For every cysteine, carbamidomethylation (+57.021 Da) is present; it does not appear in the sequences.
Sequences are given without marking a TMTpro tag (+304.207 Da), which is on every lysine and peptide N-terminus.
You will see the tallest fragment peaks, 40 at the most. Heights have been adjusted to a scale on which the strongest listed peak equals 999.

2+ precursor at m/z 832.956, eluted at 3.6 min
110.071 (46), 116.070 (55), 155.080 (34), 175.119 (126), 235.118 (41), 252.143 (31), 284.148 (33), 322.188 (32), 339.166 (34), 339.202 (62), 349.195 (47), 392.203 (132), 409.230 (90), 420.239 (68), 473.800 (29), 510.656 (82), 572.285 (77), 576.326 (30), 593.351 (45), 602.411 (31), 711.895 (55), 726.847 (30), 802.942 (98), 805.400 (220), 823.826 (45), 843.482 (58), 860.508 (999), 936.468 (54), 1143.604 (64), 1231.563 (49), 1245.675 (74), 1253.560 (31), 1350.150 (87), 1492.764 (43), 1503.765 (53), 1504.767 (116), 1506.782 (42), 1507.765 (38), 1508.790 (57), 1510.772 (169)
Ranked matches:
1. DGVGGDPAVALPHR, 0.99
Mods: only the fixed ones
Elemental formula: C66[13C]7H118N20[15N]2O22
Theoretical neutral mass: 1663.8967 Da
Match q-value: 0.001
Protein: Protein ERGIC-53 (LMAN1, P49257)
Position in protein: 31-44
Specificity: one end was not made by the enzyme
Peaks accounted for:
| m/z | ion |
|---|---|
| 110.071 | immonium H |
| 175.119 | y(1) |
| 235.118 | int PH |
| 339.202 | int PAVA |
| 392.203 | y(3)-NH3 |
| 409.230 | y(3) |
| 420.239 | b(1) |
| 576.326 | b(3) |
| 593.351 | y(5) |
| 805.400 | b(6) |
| 843.482 | y(8)-NH3 |
| 860.508 | y(8) |
| 1143.604 | b(10) |
| 1245.675 | y(13) |

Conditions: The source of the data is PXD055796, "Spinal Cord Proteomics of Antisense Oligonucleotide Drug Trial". Sampled organism(s): Homo sapiens. The sample: run type: fraction series; material: spinal cord tissue; extract: high-pH reversed-phase peptide fraction; fraction: 54. The proteins underwent trypsin digestion. The measurements used Orbitrap Astral as the mass spectrometer and HCD for fragmentation.